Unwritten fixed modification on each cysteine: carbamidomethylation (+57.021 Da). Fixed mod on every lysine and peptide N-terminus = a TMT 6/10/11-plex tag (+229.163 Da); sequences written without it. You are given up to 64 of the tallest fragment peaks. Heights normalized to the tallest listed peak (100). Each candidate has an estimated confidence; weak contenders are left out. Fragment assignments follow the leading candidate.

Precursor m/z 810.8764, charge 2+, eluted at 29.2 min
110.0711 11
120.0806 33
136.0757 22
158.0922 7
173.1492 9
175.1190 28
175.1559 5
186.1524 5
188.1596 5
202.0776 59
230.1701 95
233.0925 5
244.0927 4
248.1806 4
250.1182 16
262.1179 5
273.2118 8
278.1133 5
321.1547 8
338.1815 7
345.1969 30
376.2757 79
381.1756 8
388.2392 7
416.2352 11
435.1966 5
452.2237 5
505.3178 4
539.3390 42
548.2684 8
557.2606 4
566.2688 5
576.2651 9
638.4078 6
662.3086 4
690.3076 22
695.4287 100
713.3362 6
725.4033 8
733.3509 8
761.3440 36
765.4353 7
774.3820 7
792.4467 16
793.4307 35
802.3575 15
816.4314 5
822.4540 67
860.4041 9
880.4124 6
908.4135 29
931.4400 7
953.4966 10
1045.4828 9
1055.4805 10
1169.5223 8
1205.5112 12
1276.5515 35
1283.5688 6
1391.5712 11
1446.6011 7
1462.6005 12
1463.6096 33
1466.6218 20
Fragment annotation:
120.0806 immonium F
136.0757 immonium Y
158.0922 y1-NH3
175.1190 y1
230.1701 tag ion
321.1547 y2-NH3
338.1815 y2
345.1969 b1
388.2392 a2
416.2352 b2
435.1966 y3-NH3
452.2237 y3
548.2684 a3
566.2688 y4
576.2651 b3
662.3086 a4
690.3076 b4
713.3362 y5
733.3509 a5
761.3440 b5
802.3575 parent-NH3 2+
860.4041 y6
880.4124 a6
908.4135 b6
931.4400 y7
1045.4828 y8
1055.4805 b7
1169.5223 b8
1205.5112 y9
1276.5515 y10
1283.5688 b9
Hits:
- DACNAFFNNYR (confidence 99%)
Modified residues: only the fixed ones
Chemical formula: C68[13C]4H102N19[15N]O21S
Monoisotopic mass: 1619.7354 Da
Precursor mass error: +1.8 ppm
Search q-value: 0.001
Order not shown by the fragments: none

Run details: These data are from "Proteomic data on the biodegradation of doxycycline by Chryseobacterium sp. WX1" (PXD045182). Origin (species): Chryseobacterium sp. P567. Recorded for this sample: strain: WX1; material: cells; time: 24 h; medium: doxycycline degradation medium. Peptides were generated by digestion with trypsin. How were the spectra acquired? On Orbitrap Exploris 480, using HCD.